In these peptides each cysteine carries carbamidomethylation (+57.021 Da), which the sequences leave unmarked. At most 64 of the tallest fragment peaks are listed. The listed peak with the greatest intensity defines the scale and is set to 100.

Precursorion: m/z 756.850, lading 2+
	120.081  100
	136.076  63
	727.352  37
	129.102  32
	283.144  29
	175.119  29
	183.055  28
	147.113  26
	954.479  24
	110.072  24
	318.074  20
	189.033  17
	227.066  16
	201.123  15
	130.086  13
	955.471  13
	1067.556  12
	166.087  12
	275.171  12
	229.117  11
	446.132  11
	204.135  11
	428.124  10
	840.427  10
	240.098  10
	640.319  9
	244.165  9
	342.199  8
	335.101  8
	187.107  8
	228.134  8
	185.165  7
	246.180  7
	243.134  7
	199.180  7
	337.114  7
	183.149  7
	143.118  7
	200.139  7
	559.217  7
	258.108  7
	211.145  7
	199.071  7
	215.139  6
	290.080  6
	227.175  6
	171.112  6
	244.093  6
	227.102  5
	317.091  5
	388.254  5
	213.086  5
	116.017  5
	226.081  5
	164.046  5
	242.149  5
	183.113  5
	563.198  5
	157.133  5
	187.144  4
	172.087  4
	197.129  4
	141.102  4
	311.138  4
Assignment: [Formyl]-CEQINISGNFFR
Est. probability: 90%
Formula: C65H97N19O21S
Calculated mass: 1511.6827 Da
Share of listed intensity explained: 36%
Cleavages seen: 8 of 11
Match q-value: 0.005
Protein match: Large ribosomal subunit protein uL13 (RpL13A, Q962U0)
Residues whose order the peaks leave open: G8-F11
Explained peaks:
	120.081  100 "imm(F)"
	136.076  63 "?"
	727.352  37 "y6"
	129.102  32 "?"
	283.144  29 "?"
	175.119  29 "y1"
	183.055  28 "?"
	147.113  26 "?"
	954.479  24 "y8"
	110.072  24 "?"
	318.074  20 "b2"
	189.033  17 "b1"
	227.066  16 "?"
	201.123  15 "?"
	130.086  13 "?"
	955.471  13 "?"
	1067.556  12 "y9"
	166.087  12 "?"
	275.171  12 "?"
	229.117  11 "?"
	446.132  11 "b3"
	204.135  11 "?"
	428.124  10 "b3-H2O"
	840.427  10 "y7"
	240.098  10 "?"
	640.319  9 "y5"
	244.165  9 "?"
	342.199  8 "?"
	335.101  8 "?"
	187.107  8 "?"
	228.134  8 "?"
	185.165  7 "?"
	246.180  7 "?"
	243.134  7 "?"
	199.180  7 "?"
	337.114  7 "?"
	183.149  7 "?"
	143.118  7 "?"
	200.139  7 "?"
	559.217  7 "b4"
	258.108  7 "?"
	211.145  7 "?"
	199.071  7 "?"
	215.139  6 "?"
	290.080  6 "a2"
	227.175  6 "?"
	171.112  6 "?"
	244.093  6 "?"
	227.102  5 "?"
	317.091  5 "?"
	388.254  5 "?"
	213.086  5 "?"
	116.017  5 "?"
	226.081  5 "?"
	164.046  5 "?"
	242.149  5 "?"
	183.113  5 "?"
	563.198  5 "?"
	157.133  5 "?"
	187.144  4 "?"
	172.087  4 "?"
	197.129  4 "?"
	141.102  4 "?"
	311.138  4 "?"

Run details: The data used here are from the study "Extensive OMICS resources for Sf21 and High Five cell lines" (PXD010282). Species listed for the study: Spodoptera frugiperda and Trichoplusia ni. Experimental condition: strain: Sf21; material: cells; extract: tryptic peptides, high pH reversed-phase prefractionated; method: MaxQuant Andromeda peak list, HCD FTMS. enzyme=trypsin. Multiply charged fragments may be listed at their singly charged m/z, since the data were charge-deconvoluted.